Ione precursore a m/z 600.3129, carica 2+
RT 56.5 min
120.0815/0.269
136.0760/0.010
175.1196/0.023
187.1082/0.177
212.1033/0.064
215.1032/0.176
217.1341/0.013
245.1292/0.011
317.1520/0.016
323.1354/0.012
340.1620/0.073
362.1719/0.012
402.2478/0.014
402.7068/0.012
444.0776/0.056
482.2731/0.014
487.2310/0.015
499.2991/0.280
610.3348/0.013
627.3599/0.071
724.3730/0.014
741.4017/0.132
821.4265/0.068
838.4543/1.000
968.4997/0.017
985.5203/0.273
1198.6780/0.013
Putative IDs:
#1 DVFPNQPGGIR (prob. 0.99)
Formula: C53H82N16O16
Calculated monoisotopic mass: 1198.6095 Da
Mass error: +1.5 ppm
Intensity explained: 96%
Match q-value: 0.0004
Protein's organism: Homo sapiens
Neutral mass: 1198.611 Da
Ions assigned:
- y1, 175.1196
- y4, 402.2478
- y5, 499.2991
- y6, 627.3599
- y7, 741.4017
- y8, 838.4543
- y9, 985.5203
- b2, 215.1032
- b3, 362.1719
- y5-NH3, 482.2731
- y6-NH3, 610.3348
- y7-NH3, 724.3730
- y8-NH3, 821.4265
- y9-NH3, 968.4997
- a2, 187.1082
- internal PN, 212.1033
- internal FP-CO, 217.1341
- internal FP, 245.1292
- internal PNQ, 340.1620
- internal FPNQ, 487.2310
- imm F, 120.0815

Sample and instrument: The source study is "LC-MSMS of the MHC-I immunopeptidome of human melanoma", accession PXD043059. The sample was sourced from Homo sapiens. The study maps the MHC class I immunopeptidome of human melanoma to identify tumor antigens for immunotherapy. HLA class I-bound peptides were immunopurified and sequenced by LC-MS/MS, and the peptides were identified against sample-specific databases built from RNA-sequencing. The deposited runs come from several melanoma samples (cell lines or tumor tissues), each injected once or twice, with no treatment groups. Enzyme: none (no digestion step). Measurements were performed with orbitrap as the instrument.